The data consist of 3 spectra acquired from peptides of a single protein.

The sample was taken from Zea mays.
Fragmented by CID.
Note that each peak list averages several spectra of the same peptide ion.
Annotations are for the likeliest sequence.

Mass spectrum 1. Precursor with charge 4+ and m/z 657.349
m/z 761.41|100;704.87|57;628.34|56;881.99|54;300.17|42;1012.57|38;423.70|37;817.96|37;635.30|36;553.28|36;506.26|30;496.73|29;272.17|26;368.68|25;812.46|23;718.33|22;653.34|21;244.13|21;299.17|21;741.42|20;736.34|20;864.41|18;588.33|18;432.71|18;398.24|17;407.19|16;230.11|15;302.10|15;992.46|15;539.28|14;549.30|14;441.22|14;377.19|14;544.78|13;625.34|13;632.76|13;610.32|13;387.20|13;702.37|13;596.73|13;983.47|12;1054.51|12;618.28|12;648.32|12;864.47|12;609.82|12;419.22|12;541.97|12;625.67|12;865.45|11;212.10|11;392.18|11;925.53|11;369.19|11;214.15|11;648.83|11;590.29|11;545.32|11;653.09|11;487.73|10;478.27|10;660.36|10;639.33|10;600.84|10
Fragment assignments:
- 983.47: y9
- 1054.51: y10 +A
- 648.32: y12^2+ +QI
- 704.87: y13^2+ +L
- 761.41: y14^2+ +L
- 817.96: y15^2+ +L
- 881.99: y16^2+ +Q
- 588.33: y16^3+
- 244.13: b2 +DK
- 407.19: b3 +Y
- 506.26: b4 +V
- 635.30: b5 +E
- 736.34: b6 +T
- 368.68: b6^2+
- 864.41: b7 +Q
- 432.71: b7^2+
- 992.46: b8 +Q
- 496.73: b8^2+
- 553.28: b9^2+ +L
- 609.82: b10^2+ +L
- 302.10: y3-H2O
- 639.33: y12-H2O^2+
- 618.28: b5-NH3
- 718.33: b6-H2O
- 423.70: b7-H2O^2+
- 487.73: b8-H2O^2+
- 478.27: a4
- 653.09: p-NH3^4+
- 212.10: int(TQ-H2O)
- 230.11: int(TQ)
- 392.18: int(YVE)
- 369.19: b6^2+ isotope
- 610.32: b10^2+ isotope
- 653.34: p-NH3^4+ isotope
Best hit: DKYVETQQLLLQIAGHKDILEGD
Confidence: 99%
Next best: none found

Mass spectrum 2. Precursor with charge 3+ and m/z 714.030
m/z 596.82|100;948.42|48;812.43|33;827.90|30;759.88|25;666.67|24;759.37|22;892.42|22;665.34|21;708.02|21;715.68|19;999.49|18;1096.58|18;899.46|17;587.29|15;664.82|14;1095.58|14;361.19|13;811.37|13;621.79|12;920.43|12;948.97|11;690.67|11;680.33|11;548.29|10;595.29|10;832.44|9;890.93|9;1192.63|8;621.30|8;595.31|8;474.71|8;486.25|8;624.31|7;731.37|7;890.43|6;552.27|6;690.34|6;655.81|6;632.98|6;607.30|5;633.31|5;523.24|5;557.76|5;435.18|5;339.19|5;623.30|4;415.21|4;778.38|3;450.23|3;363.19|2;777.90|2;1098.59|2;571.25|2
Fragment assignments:
- 361.19: y2 +WR
- 587.29: y4 +PE
- 812.43: y6 +PK
- 899.46: y7 +S
- 450.23: y7^2+
- 1095.58: y9 +PV
- 548.29: y9^2+
- 1192.63: y10 +P
- 596.82: y10^2+
- 665.34: y11^2+ +H
- 759.37: y13^2+ +GM
- 827.90: y14^2+ +H
- 892.42: y15^2+ +E
- 948.97: y16^2+ +L
- 632.98: y16^3+
- 999.49: y17^2+ +T
- 666.67: y17^3+
- 690.34: y18^3+ +A
- 486.25: b5
- 623.30: b6 +H
- 680.33: b7 +G
- 811.37: b8 +M
- 948.42: b9 +H
- 474.71: b9^2+
- 523.24: b10^2+ +P
- 621.30: b12^2+ +PV
- 664.82: b13^2+ +S
- 890.43: b17^2+
- 339.19: b4-H2O
- 655.81: b13-H2O^2+
- 595.31: a6
- 920.43: a9
- 708.02: p-H2O^3+
- 415.21: int(ATLE)
- 621.79: b12^2+ isotope
- 633.31: y16^3+ isotope
- 690.67: y18^3+ isotope
- 759.88: y13^2+ isotope
- 890.93: b17^2+ isotope
- 1096.58: y9 isotope
Best hit: AATLEHGMHPPVSPKPEWR
Confidence: 99%
Next best: none found

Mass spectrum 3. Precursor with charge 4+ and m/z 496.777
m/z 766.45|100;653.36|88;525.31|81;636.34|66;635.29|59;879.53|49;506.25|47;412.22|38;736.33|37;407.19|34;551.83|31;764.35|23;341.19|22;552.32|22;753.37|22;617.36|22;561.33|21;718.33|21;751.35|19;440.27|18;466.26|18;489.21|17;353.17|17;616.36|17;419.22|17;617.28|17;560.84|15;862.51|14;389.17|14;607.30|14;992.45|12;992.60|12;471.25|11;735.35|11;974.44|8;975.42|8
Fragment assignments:
- 341.19: y3 +GHK
- 412.22: y4 +A
- 525.31: y5 +I
- 653.36: y6 +Q
- 766.45: y7 +L
- 879.53: y8 +L
- 440.27: y8^2+
- 992.60: y9 +L
- 560.84: y10^2+ +Q
- 407.19: b3 +DKY
- 506.25: b4 +V
- 635.29: b5 +E
- 736.33: b6 +T
- 992.45: b8 +QQ
- 636.34: y6-NH3
- 862.51: y8-NH3
- 552.32: y10-NH3^2+
- 616.36: y11-NH3^2+
- 389.17: b3-H2O
- 617.28: b5-H2O
- 718.33: b6-H2O
- 974.44: b8-H2O
- 975.42: b8-NH3
- 607.30: a5
- 471.25: int(TQQL)
- 561.33: y10^2+ isotope
Best hit: DKYVETQQLLLQIAGHK
Confidence: 99%
Next best: none found

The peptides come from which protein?
Phosphoenolpyruvate carboxylase 1 (PEP1, P04711).

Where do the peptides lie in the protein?
AATLEHGMHPPVSPKPEWR (696-714), DKYVETQQLLLQIAGHK (862-878), DKYVETQQLLLQIAGHKDILEGD (862-884).

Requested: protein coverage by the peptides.
42 of 970 residues (4%).